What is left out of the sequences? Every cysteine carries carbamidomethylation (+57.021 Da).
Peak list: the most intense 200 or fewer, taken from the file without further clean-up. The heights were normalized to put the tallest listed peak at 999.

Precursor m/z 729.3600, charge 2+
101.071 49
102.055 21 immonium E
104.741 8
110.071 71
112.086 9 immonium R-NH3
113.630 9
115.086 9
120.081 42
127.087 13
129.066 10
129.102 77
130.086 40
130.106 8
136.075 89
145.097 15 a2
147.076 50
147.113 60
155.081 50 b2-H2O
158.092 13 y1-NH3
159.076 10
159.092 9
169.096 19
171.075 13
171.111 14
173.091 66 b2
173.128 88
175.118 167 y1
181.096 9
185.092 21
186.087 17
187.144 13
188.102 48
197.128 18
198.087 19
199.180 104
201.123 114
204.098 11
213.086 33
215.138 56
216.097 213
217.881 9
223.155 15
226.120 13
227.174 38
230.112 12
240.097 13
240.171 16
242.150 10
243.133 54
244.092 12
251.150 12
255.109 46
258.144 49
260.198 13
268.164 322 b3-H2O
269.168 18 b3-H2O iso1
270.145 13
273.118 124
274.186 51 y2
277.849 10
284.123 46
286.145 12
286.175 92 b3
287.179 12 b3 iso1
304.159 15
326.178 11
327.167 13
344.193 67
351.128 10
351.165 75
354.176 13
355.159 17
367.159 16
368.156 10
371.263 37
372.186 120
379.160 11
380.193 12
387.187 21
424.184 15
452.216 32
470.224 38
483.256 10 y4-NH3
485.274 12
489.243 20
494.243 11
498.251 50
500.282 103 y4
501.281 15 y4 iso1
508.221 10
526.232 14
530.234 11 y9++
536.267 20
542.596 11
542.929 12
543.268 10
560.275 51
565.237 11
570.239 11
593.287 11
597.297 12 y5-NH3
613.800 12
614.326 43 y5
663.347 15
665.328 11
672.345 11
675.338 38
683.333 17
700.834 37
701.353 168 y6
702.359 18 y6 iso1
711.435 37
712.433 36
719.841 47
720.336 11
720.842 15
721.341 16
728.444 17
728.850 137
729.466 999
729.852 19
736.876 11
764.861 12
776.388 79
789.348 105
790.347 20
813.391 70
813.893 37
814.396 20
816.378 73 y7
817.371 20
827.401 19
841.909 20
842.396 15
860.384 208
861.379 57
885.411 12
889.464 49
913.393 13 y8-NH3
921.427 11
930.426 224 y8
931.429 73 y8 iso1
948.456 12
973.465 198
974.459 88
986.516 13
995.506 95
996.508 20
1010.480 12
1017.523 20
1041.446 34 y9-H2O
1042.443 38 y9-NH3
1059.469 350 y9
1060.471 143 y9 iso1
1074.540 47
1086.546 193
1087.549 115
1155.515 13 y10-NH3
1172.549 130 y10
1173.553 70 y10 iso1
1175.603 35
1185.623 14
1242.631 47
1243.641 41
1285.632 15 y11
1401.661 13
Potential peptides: {"ATLIENDSNPEVR": "90%"}
Calculated monoisotopic mass: 1456.7158 Da | Intensity explained: 29% | Protein: Condensin complex subunit 3 (NCAPG, Q9BPX3) | Protein's organism: Homo sapiens | Order not fixed by the main ion series: A1-T2, P10-E11

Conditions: Sample: Homo sapiens. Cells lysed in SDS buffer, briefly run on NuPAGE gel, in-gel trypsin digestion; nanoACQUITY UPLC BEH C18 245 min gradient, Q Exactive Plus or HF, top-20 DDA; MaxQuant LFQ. The sample: material: cultured cells; medium: RPMI 1640 with 10% fetal calf serum. The spectra were recorded with HCD fragmentation.